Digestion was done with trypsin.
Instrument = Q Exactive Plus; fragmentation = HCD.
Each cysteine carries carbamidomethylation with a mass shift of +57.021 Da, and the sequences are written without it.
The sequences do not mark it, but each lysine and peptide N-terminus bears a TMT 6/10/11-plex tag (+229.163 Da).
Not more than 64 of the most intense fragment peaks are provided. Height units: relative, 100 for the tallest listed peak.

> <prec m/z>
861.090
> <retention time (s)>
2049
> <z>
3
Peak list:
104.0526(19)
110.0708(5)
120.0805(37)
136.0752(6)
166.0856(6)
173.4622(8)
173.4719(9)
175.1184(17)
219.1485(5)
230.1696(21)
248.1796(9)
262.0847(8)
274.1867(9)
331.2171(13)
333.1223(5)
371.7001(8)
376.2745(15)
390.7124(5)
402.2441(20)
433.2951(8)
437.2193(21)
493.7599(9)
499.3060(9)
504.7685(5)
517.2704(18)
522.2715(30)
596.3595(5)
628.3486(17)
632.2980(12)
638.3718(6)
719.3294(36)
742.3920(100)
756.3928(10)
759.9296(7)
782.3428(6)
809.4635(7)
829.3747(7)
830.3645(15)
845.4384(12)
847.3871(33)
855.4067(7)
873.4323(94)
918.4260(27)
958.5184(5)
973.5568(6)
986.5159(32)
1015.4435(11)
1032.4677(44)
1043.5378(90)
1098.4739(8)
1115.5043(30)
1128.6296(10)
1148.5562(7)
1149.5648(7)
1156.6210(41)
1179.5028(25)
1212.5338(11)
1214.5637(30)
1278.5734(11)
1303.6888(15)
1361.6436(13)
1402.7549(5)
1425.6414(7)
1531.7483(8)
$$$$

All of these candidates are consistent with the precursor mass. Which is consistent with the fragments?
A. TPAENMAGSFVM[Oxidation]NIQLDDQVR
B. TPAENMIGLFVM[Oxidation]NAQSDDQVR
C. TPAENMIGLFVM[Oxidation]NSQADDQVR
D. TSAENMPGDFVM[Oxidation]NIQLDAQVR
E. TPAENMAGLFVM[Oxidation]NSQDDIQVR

B, i.e. TPAENMIGLFVM[Oxidation]NAQSDDQVR. Matched b and y ions: 13 for A, 22 for B, 20 for C, 4 for D and 9 for E.

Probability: 99%
Fragment assignments:
175.1184 → y1
274.1867 → y2
402.2441 → y3
517.2704 → y4
632.2980 → y5
719.3294 → y6
847.3871 → y7
918.4260 → y8
1032.4677 → y9
1179.5028 → y10
1278.5734 → y11
1425.6414 → y12
331.2171 → b1
499.3060 → b3
628.3486 → b4
742.3920 → b5
873.4323 → b6
986.5159 → b7
1043.5378 → b8
1156.6210 → b9
1303.6888 → b10
1402.7549 → b11
829.3747 → y7-H2O
830.3645 → y7-NH3
1015.4435 → y9-NH3
1115.5043 → y10-CH4SO
1361.6436 → y12-CH4SO
1531.7483 → y14-CH4SO
845.4384 → a6
958.5184 → a7
1128.6296 → a9
855.4067 → parent-NH3 3+
262.0847 → M[Oxidation]N internal
333.1223 → M[Oxidation]NA internal
104.0526 → imm M
120.0805 → imm F
230.1696 → tag ion